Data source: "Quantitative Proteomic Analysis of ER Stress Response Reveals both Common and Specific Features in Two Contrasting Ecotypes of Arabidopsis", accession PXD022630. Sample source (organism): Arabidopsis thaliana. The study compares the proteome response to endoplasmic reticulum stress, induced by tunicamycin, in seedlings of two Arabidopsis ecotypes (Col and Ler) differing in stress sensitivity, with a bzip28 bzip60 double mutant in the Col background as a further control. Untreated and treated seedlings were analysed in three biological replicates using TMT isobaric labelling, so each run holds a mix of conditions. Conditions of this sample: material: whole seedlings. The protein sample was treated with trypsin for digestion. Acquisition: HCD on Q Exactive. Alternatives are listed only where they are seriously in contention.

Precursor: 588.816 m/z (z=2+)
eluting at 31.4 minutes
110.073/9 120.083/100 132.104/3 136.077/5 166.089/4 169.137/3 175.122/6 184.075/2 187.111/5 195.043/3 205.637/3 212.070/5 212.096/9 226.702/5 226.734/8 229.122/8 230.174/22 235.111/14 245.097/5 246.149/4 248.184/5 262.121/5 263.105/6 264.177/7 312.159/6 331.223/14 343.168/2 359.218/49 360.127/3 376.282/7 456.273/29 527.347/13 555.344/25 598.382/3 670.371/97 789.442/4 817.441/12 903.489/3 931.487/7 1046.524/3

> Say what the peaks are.
120.083 [immonium F], 132.104 [y1], 229.122 [y2-NH3], 230.174 [tag ion], 235.111 [internal DF-CO], 246.149 [y2], 262.121 [internal FN], 263.105 [internal DF], 312.159 [internal PVD], 331.223 [a1], 343.168 [y3-NH3], 359.218 [b1], 456.273 [b2], 527.347 [a3], 555.344 [b3], 670.371 [b4], 789.442 [a5], 817.441 [b5], 903.489 [a6], 931.487 [b6]

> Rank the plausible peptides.
[+229.1629]-EPVDFNNL - firm, 99%

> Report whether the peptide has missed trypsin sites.
There are none.

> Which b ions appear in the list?
b1, b2, b3, b4, b5 and b6.